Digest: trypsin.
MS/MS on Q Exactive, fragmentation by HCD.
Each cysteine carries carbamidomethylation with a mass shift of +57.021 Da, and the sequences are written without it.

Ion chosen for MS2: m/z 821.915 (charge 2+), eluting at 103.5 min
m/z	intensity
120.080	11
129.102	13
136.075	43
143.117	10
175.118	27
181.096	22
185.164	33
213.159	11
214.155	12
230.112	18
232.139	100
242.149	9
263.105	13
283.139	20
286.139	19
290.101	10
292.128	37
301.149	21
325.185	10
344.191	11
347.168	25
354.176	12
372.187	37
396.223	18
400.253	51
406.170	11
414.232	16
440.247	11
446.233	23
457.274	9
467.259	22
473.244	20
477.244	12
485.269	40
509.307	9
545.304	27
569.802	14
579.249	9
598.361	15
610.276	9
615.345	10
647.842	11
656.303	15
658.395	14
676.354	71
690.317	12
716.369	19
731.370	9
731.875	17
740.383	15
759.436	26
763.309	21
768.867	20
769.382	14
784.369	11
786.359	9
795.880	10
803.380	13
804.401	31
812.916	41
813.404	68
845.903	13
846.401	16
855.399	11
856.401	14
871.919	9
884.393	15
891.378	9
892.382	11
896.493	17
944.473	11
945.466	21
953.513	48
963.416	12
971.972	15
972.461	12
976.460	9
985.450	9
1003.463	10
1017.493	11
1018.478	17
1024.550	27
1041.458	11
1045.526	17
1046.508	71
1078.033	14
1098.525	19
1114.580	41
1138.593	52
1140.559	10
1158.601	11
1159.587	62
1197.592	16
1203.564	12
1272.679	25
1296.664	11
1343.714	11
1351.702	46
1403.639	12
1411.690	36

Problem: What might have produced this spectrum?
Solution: YQGGVNAGHTIVVDGR - 0.99

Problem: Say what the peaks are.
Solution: Y immonium (136.075); y1 (175.118); internal IV-CO (185.164); internal IV (213.159); y2 (232.139); b2 (292.128); y3 (347.168); b4 (406.170); y4 (446.233); y5 (545.304); y11²⁺ (569.802); y13²⁺ (647.842); y14²⁺ (676.354); b7 (690.317); y15-NH3²⁺ (731.875); y15²⁺ (740.383); y7 (759.436); parent-H2O²⁺ (812.916); parent-NH3²⁺ (813.404); a9 (856.401); b9 (884.393); y8 (896.493); y9 (953.513); b10 (985.450); y10 (1024.550); b11 (1098.525); y11 (1138.593); b12 (1197.592); b13 (1296.664); y14 (1351.702); b14 (1411.690)